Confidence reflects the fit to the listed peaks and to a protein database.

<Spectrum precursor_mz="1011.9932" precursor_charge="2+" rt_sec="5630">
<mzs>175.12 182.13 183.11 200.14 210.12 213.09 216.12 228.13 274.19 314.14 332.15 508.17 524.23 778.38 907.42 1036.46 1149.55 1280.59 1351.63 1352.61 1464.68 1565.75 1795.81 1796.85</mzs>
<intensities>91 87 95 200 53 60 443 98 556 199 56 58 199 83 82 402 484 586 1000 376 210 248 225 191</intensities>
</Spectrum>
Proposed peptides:
* QVTETIAMIEEQNFDVR: 0.99
Modified residues: none | Formula: C86H139N23O31S | Monoisotopic mass: 2021.9728 Da | Share of listed intensity explained: 68% | Bond coverage: 10 of 16 | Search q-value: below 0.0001 | From protein: UPF0210 protein SMU_73 (SMU_73, Q8DWH7) | Organism: Streptococcus mutans | Measured neutral mass: 2021.972 Da | Order not fixed by the main ion series: Q1-V2, T3-E4, T5-I6, Q12-D15
Marked peaks:
1351.63  y11
1280.59  y10
274.19  y2
1149.55  y9
1036.46  y8
1565.75  y13
200.14  a2
314.14  internal TET-H2O
228.13  b2
175.12  y1
778.38  y6
907.42  y7
332.15  internal TET
210.12  b2-H2O

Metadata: Species of origin: Streptococcus mutans serotype C. Sample details: material: cytoplasmic membrane; medium: Terleckyj defined medium; genotype: sfp deletion. Proteins were proteolysed with trypsin. Tandem mass spectra were obtained on Q Exactive HF.